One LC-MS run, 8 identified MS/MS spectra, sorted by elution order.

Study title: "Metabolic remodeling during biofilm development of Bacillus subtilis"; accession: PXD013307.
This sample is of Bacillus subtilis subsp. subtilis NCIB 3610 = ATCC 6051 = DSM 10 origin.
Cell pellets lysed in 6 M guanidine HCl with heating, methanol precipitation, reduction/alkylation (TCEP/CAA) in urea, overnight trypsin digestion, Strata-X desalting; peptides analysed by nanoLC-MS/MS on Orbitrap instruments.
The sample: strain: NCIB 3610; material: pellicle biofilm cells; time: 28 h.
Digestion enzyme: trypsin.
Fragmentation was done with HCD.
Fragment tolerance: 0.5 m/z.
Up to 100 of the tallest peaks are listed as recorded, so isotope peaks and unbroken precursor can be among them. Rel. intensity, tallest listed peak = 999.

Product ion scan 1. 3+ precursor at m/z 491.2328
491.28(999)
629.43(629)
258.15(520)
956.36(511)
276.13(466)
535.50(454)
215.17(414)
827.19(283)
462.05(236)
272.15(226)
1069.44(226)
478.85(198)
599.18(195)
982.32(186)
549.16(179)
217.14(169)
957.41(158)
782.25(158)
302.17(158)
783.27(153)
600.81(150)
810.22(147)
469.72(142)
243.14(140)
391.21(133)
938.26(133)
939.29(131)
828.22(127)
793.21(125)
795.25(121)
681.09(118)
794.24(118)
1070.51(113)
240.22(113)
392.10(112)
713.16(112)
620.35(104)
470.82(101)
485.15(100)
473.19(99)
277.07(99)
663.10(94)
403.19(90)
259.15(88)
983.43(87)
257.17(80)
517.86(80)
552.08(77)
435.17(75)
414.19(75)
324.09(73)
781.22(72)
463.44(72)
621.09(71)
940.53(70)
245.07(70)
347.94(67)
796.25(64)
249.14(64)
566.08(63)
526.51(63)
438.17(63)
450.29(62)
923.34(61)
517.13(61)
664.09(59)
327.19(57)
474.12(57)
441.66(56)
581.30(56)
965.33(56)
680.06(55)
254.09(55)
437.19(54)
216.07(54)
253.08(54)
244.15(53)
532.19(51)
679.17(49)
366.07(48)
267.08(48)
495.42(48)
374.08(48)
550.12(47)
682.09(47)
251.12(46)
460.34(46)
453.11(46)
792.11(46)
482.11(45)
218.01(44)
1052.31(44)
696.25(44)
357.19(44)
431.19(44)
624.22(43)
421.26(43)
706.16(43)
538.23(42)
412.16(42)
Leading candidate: TLGMIENNHADEK
Est. probability: 99%
Mods: none; Monoisotopic mass: 1470.6773 Da; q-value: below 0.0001; Protein: Probable inactive metalloprotease YmfF (ymfF, O31764); Protein's organism: Bacillus subtilis
Marked peaks:
215.17	b2
254.09	b3-H2O
272.15	b3
276.13	y2
374.08	y3-NH3
391.21	y3
403.19	b4
437.19	b8++
462.05	y4
478.85	y8++
535.50	y9++
599.18	y5
600.81	y10++
629.43	y11++
696.25	y6-NH3
713.16	y6
827.19	y7
828.22	y7 iso1
956.36	y8
957.41	y8 iso1
1069.44	y9
1070.51	y9 iso1

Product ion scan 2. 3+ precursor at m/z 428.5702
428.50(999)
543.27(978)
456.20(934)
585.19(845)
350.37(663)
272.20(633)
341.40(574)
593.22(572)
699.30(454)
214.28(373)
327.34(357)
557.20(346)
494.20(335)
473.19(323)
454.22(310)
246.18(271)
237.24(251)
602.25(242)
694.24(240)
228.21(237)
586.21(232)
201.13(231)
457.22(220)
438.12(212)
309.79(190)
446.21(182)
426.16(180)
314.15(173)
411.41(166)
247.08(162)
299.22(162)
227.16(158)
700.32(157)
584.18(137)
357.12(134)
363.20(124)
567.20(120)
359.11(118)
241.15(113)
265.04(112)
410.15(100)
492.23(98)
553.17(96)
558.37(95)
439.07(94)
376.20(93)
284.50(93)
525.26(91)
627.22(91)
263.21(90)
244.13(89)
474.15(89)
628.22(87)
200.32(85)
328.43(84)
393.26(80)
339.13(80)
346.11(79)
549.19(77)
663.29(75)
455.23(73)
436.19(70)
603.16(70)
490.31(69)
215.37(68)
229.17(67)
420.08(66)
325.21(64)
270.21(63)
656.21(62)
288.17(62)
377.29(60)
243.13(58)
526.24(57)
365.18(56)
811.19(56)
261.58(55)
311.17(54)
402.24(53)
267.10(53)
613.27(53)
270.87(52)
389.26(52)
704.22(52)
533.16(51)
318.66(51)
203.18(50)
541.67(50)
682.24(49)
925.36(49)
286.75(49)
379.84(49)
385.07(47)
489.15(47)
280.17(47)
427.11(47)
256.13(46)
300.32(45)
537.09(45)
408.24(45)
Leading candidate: GRLEEPENIVK
Est. probability: 99%
Mods: none; Monoisotopic mass: 1282.6881 Da; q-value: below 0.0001; Protein: Coenzyme A biosynthesis bifunctional protein CoaBC (coaBC, O35033); Protein's organism: Bacillus subtilis
Marked peaks:
237.24	y4++
246.18	y2
299.22	a3
350.37	y6++
359.11	y3
454.22	b8-H2O++
456.20	b4
457.22	b4 iso1
473.19	y4
474.15	y4 iso1
567.20	b5-H2O
585.19	b5
586.21	b5 iso1
602.25	y5
603.16	y5 iso1
682.24	b6
699.30	y6
700.32	y6 iso1
925.36	b8

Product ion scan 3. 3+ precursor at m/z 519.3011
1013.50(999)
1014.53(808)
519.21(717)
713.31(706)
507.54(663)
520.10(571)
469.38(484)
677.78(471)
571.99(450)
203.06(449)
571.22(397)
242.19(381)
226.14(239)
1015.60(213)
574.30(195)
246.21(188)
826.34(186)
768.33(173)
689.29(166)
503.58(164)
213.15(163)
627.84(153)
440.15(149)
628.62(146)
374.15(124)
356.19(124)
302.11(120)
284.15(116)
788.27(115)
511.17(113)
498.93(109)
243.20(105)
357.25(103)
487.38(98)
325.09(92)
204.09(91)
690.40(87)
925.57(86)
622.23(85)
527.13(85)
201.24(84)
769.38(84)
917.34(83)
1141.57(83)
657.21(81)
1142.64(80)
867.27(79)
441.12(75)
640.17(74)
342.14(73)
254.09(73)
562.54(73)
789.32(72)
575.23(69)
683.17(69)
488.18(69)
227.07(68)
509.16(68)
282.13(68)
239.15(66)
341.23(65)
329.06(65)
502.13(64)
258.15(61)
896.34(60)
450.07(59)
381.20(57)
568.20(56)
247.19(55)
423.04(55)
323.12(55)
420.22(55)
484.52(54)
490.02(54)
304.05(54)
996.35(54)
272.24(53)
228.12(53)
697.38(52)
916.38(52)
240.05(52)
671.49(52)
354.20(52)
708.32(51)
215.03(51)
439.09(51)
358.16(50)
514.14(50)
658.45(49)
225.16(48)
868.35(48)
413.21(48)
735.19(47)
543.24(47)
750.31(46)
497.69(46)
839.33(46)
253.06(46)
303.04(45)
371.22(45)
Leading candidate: MAVIKPQVDSIQVK
Est. probability: 99%
Mods: none; Monoisotopic mass: 1554.8803 Da; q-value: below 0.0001; Protein: Membrane protein insertase MisCB (misCB, P54544); Protein's organism: Bacillus subtilis
Marked peaks:
203.06	b2
246.21	y2
284.15	b3-H2O
302.11	b3
356.19	y3-H2O
374.15	y3
487.38	y4
507.54	y9++
543.24	b5
571.22	y10++
574.30	y5
575.23	y5 iso1
622.23	b6-H2O
627.84	y11++
677.78	y12++
689.29	y6
690.40	y6 iso1
713.31	y13++
768.33	b7
769.38	b7 iso1
788.27	y7
789.32	y7 iso1
916.38	y8
1013.50	y9
1014.53	y9 iso1
1141.57	y10

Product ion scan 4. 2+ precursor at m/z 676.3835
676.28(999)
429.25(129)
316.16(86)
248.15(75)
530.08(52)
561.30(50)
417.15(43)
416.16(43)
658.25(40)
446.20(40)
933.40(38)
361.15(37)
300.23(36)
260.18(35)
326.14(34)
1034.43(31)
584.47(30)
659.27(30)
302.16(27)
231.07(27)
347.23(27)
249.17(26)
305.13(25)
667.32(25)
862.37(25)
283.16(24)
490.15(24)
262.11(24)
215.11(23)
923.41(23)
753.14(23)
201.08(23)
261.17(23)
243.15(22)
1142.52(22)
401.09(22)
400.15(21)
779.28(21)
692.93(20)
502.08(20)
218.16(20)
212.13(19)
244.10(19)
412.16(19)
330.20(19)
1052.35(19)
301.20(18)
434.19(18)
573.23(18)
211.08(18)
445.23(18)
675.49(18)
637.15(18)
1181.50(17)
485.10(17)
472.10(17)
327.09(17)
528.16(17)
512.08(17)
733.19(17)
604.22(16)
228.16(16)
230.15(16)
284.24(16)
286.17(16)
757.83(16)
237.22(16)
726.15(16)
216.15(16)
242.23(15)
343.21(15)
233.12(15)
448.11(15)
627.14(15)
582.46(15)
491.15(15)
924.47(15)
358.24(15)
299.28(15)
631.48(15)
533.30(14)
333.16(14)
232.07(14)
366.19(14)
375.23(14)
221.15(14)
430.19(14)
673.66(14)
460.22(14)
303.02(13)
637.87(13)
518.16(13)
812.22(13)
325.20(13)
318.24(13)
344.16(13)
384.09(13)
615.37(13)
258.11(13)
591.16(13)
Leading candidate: ALDQDHVLISLK
Est. probability: 90%
Mods: none; Monoisotopic mass: 1350.7507 Da; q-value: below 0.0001; Protein: Sporulation kinase E (kinE, O31661); Protein's organism: Bacillus subtilis
Marked peaks:
242.23	y2-H2O
260.18	y2
300.23	b3
347.23	y3
400.15	a4
460.22	y4
573.23	y5
667.32	precursor-H2O++
779.28	b7

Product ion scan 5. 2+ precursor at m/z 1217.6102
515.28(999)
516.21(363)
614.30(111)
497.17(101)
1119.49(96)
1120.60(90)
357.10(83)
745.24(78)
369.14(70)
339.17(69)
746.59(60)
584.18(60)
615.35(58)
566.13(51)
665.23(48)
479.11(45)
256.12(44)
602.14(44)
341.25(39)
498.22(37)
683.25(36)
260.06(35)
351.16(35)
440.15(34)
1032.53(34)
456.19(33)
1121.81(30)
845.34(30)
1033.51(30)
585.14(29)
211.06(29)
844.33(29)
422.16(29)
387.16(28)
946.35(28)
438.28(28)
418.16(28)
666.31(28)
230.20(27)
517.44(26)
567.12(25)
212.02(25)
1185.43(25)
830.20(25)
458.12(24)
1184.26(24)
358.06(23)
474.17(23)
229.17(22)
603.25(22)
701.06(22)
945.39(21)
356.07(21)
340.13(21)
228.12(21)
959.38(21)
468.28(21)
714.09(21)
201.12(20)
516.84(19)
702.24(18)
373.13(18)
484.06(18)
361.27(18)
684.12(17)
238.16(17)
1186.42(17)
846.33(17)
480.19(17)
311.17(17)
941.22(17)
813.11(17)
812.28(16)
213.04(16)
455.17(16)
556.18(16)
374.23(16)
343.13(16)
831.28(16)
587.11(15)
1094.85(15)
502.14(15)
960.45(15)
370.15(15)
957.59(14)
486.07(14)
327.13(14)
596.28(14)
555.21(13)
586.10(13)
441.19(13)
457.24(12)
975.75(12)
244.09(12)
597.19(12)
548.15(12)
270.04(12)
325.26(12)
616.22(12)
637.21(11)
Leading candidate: EVQTGSVEENEISSTVMVPGTLK
Est. probability: 99%
Mods: none; Monoisotopic mass: 2433.1945 Da; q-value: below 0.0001; Protein: Putative efflux system component YknX (yknX, O31710); Protein's organism: Bacillus subtilis
Marked peaks:
211.06	b2-H2O
229.17	b2
260.06	y2
339.17	b3-H2O
357.10	b3
358.06	b3 iso1
418.16	y4
440.15	b4-H2O
458.12	b4
497.17	b5-H2O
515.28	y5
516.21	y5 iso1
584.18	b6-H2O
602.14	b6
603.25	b6 iso1
614.30	y6
615.35	y6 iso1
683.25	b7-H2O
684.12	b7-H2O iso1
844.33	y8
945.39	y9
959.38	b9
960.45	b9 iso1
1032.53	y10
1119.49	y11
1185.43	b11-NH3
1186.42	b11-NH3 iso1

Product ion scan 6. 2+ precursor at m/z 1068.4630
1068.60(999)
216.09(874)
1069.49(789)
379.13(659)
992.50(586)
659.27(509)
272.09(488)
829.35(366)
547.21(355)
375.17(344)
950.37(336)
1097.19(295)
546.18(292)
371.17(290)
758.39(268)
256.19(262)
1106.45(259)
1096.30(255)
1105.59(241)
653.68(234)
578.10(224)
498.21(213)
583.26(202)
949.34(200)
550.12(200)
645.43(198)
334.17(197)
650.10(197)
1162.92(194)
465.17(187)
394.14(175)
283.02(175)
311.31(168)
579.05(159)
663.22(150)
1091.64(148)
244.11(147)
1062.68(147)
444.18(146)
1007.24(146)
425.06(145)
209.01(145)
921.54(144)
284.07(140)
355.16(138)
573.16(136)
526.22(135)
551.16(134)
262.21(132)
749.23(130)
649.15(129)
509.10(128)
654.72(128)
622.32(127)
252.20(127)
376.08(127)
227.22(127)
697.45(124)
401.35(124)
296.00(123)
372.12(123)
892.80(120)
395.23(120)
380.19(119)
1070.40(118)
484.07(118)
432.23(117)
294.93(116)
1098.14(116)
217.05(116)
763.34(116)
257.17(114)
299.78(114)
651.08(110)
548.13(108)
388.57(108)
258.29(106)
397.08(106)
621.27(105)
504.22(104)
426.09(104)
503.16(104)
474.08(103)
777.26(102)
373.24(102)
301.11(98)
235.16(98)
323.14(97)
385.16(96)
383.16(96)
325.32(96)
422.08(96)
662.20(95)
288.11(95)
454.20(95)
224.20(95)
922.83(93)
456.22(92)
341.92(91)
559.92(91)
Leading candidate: TNYFYSTYFGETDGDISR
Est. probability: 99%
Mods: none; Monoisotopic mass: 2134.9120 Da; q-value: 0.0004; Protein: Carbamoyl phosphate synthase arginine-specific large chain (carB, P18185); Protein's organism: Bacillus subtilis
Marked peaks:
216.09	b2
244.11	y2-H2O
262.21	y2
375.17	y3
376.08	y3 iso1
379.13	b3
380.19	b3 iso1
498.21	a4
509.10	b4-NH3
526.22	b4
547.21	y5
548.13	y5 iso1
662.20	y6
763.34	y7
949.34	y9

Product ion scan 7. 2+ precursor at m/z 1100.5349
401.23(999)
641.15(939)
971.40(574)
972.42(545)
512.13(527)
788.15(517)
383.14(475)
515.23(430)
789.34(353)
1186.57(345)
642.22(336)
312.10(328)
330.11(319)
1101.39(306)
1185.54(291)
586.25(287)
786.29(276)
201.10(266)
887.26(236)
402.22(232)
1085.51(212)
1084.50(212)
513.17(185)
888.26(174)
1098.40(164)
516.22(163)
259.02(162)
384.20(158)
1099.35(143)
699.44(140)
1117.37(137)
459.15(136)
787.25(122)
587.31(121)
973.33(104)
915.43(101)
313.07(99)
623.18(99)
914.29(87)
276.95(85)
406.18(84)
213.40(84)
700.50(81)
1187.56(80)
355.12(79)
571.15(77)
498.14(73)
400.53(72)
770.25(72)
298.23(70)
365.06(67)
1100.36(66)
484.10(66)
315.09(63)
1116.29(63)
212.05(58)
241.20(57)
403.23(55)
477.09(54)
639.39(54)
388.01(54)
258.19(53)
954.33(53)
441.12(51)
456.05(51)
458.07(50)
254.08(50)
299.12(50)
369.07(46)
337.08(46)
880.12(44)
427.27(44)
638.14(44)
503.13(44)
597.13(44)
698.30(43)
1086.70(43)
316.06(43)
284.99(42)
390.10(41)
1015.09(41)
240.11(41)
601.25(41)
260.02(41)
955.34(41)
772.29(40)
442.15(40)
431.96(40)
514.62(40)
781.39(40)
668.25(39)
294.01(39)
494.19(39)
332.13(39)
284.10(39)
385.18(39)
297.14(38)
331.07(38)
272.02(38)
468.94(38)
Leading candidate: [Gln->pyro-Glu]-QAEAEEFVQTLGQSLANPER
Est. probability: 99%
Mods: cyclisation to pyroglutamate on the N-terminus; Monoisotopic mass: 2199.0444 Da; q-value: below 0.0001; Protein: Purine biosynthesis transcriptional repressor PurR (purR, P37551); Protein's organism: Bacillus subtilis
Marked peaks:
284.10	a3
294.01	b3-H2O
312.10	b3
355.12	a4
365.06	b4-H2O
383.14	b4
384.20	b4 iso1
401.23	y3
402.22	y3 iso1
484.10	a5
494.19	b5-H2O
498.14	y4-NH3
512.13	b5
513.17	b5 iso1
515.23	y4
516.22	y4 iso1
586.25	y5
587.31	y5 iso1
623.18	b6-H2O
641.15	b6
642.22	b6 iso1
699.44	y6
700.50	y6 iso1
770.25	b7-H2O
786.29	y7
787.25	y7 iso1
788.15	b7
887.26	b8
914.29	y8
971.40	y9
1084.50	y10
1098.40	b10-H2O
1185.54	y11

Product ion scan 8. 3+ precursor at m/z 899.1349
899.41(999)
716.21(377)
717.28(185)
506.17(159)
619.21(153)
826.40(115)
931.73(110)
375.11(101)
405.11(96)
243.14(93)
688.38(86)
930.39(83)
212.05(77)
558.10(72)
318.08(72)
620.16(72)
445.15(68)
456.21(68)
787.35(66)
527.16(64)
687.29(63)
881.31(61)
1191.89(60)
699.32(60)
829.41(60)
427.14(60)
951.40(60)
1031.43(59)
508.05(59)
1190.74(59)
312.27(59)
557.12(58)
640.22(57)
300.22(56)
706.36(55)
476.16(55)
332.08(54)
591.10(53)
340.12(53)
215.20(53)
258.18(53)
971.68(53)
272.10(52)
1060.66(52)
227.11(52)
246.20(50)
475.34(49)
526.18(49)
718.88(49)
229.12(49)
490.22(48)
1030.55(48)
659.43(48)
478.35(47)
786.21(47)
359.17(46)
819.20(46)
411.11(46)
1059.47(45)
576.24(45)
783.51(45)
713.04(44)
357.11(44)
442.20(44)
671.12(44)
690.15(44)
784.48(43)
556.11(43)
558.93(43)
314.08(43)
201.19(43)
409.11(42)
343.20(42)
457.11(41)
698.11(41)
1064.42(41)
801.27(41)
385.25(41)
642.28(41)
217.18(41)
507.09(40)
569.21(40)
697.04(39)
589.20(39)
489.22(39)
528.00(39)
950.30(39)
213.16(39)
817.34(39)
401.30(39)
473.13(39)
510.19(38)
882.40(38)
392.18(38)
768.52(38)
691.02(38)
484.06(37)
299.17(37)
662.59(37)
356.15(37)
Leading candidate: SLPNYMIPAYIIEMETLPLTSNGK
Est. probability: 99%
Mods: none; Monoisotopic mass: 2694.3649 Da; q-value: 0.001; Protein: Plipastatin synthase subunit C (ppsC, P39847); Protein's organism: Bacillus subtilis
Marked peaks:
318.08	y3
405.11	y4
506.17	y5
507.09	y5 iso1
619.21	y6
620.16	y6 iso1
699.32	y7-NH3
716.21	y7
717.28	y7 iso1
801.27	b7-H2O
829.41	y8
930.39	y9
1059.47	y10